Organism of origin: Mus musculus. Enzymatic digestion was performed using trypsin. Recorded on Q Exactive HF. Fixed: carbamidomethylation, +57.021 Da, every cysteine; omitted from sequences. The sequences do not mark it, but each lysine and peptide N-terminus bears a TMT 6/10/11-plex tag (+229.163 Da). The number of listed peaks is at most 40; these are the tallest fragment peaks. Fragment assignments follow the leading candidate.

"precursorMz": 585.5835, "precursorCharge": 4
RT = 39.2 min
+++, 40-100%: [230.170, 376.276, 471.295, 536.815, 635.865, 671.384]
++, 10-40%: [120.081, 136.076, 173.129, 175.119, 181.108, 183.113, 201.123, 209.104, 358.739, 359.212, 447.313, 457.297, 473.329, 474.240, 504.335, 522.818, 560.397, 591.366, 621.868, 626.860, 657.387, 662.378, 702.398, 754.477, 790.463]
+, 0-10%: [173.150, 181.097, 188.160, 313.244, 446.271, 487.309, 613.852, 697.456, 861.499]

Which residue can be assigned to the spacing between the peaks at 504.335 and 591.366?
Subtraction gives 87.031, which matches the residue mass of serine (S) (87.032).

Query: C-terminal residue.
Lysine, written K.

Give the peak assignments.
376.28 y1, 504.34 y2, 591.37 y3, 790.46 y5, 861.50 y6, 359.21 b1, 358.74 b2²⁺, 471.30 b4²⁺, 536.82 b5²⁺, 635.87 b7²⁺, 671.38 b8²⁺, 487.31 y2-NH3, 702.40 y4-NH3, 626.86 b7-H2O²⁺, 662.38 b8-H2O²⁺, 181.11 int AH-CO, 209.10 int AH, 230.17 tag ion

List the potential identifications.
#1 EKPQMPTAHAAQSQK	0.99

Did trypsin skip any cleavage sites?
The peptide contains none.

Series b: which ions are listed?
b1, b2, b4, b5, b7 and b8.